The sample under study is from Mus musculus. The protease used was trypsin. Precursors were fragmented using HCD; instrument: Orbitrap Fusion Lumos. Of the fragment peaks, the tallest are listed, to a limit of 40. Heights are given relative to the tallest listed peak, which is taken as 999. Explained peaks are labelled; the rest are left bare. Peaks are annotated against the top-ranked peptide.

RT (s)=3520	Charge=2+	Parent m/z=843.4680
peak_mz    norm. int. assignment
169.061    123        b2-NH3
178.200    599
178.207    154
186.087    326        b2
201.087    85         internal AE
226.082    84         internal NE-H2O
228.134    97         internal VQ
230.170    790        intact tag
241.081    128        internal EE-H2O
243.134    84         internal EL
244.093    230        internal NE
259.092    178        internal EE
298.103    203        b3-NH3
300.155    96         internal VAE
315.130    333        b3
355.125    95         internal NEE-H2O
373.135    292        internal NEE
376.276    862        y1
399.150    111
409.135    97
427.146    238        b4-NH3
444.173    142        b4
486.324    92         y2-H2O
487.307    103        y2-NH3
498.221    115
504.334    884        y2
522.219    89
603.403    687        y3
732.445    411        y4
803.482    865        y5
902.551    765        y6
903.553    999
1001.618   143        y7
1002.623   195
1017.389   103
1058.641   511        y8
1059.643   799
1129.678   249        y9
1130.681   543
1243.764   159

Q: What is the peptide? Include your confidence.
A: ANEELAGVVAEVQK[+229.1629] (confident, 99%)

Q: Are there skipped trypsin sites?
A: None.

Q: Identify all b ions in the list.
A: b2, b3 and b4.

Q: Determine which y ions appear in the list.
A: y1, y2, y3, y4, y5, y6, y7, y8 and y9.